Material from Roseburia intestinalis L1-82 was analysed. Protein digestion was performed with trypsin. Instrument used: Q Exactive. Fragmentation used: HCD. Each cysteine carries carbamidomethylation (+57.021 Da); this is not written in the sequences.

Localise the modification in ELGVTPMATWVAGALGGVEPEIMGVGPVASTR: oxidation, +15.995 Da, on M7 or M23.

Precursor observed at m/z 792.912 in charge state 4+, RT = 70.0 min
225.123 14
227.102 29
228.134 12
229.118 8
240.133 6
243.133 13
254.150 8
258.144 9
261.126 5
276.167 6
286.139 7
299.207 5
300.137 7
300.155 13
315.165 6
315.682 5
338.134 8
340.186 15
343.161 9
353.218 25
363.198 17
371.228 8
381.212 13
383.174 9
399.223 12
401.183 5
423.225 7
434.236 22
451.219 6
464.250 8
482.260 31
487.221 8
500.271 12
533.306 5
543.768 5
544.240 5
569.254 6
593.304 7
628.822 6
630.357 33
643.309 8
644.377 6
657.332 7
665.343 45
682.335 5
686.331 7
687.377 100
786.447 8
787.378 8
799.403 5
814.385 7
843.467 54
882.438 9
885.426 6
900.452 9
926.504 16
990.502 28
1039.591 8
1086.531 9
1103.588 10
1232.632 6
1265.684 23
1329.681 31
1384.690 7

Site = M23; peptide = ELGVTPMATWVAGALGGVEPEIM(+15.99)GVGPVASTR. ion(s): y13 2+ at 665.343, y10 at 990.502 and y13 at 1329.681 | fits: M23 | does not fit: M7.

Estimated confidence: 99%
Annotated peaks:
b2-H2O: 225.123
int(EP): 227.102
int(VAG): 228.134
int(VE): 229.118
int(GVT-H2O): 240.133
b2: 243.133
int(VGP): 254.150
int(GVT): 258.144
int(IM(+15.99)): 261.126
y2: 276.167
int(GVE): 286.139
int(PMA): 300.137
b3: 300.155
y6 2+: 315.682
int(PEI): 340.186
int(GGVE): 343.161
int(VGPV): 353.218
y3: 363.198
a4: 371.228
b4-H2O: 381.212
b4: 399.223
int(TPMA): 401.183
y4: 434.236
b5-H2O: 482.260
int(PEIM(+15.99)): 487.221
b5: 500.271
y5: 533.306
int(PEIM(+15.99)G): 544.240
y6: 630.357
int(PEIM(+15.99)GV): 643.309
y13 2+: 665.343
int(PMATWV): 686.331
y7: 687.377
y8: 786.447
b8: 799.403
y9: 843.467
b9-H2O: 882.438
b9: 900.452
y10-CH4SO: 926.504
y10: 990.502
y11-CH4SO: 1039.591
b10: 1086.531
y11: 1103.588
y12: 1232.632
y13-CH4SO: 1265.684
y13: 1329.681
b14: 1384.690